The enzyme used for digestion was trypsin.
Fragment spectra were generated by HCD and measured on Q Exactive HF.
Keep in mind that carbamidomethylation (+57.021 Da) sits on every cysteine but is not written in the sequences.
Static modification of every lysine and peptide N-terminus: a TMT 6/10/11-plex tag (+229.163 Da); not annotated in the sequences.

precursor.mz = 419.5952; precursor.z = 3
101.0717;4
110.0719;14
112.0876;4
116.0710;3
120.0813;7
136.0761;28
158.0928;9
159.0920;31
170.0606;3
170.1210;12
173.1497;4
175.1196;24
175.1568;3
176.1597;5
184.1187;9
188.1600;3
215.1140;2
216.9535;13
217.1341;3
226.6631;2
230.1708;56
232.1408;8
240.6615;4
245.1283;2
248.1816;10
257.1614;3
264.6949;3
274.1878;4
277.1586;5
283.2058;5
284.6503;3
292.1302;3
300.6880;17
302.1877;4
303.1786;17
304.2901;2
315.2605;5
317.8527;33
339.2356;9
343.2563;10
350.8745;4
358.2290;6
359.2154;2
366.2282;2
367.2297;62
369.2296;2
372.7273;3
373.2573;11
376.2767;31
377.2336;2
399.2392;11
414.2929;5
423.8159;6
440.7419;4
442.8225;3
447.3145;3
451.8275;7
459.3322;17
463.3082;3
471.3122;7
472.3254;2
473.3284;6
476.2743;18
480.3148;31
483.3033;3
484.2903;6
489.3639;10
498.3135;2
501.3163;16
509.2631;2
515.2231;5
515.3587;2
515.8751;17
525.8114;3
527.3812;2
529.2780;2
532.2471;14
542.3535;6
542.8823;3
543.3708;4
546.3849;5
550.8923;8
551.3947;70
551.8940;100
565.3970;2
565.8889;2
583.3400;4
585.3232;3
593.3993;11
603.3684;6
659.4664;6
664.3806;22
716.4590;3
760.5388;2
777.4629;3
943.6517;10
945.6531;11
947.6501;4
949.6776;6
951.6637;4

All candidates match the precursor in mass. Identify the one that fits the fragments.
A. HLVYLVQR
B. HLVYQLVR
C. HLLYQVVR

Best fit: C

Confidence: very strong
Peak assignments:
101.0717,imm Q
110.0719,imm H
112.0876,imm R-NH3
136.0761,imm Y
158.0928,y1-NH3
175.1196,y1
184.1187,b1++
230.1708,whole tag
240.6615,b2++
257.1614,y2-NH3
274.1878,y2
339.2356,a1
367.2297,b1
373.2573,y3
480.3148,b2
483.3033,y4-H2O
484.2903,y4-NH3
501.3163,y4
593.3993,b3
664.3806,y5
777.4629,y6